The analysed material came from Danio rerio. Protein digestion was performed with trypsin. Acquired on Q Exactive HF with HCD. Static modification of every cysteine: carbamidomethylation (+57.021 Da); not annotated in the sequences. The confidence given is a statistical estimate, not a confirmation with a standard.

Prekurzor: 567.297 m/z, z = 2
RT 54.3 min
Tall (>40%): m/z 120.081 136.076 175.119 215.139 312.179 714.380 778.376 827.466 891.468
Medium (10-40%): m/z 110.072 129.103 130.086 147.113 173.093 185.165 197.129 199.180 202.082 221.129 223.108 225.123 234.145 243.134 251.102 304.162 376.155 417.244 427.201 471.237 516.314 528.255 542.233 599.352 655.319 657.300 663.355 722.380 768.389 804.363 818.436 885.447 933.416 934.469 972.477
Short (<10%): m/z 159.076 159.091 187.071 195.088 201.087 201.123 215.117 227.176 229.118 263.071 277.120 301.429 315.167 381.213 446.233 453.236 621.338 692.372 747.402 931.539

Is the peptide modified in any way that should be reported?
Yes; oxidation on M5.

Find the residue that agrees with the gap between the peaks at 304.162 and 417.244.
They sit 113.082 apart, and that matches leucine or isoleucine (L/I) (residue mass 113.084).

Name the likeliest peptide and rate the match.
EIIDM(+15.99)VLER
Reliability: 99%

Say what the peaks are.
175.119 -> y(1), 215.139 -> a(2), 225.123 -> b(2)-H2O, 243.134 -> b(2), 304.162 -> y(2), 376.155 -> internal IDM(+15.99), 417.244 -> y(3), 446.233 -> y(7)++, 453.236 -> b(4)-H2O, 516.314 -> y(4), 599.352 -> y(5)-CH4SO, 663.355 -> y(5), 714.380 -> y(6)-CH4SO, 778.376 -> y(6), 827.466 -> y(7)-CH4SO, 891.468 -> y(7)

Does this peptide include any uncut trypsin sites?
None.

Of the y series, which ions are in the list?
y1, y2, y3, y4, y5, y6 and y7.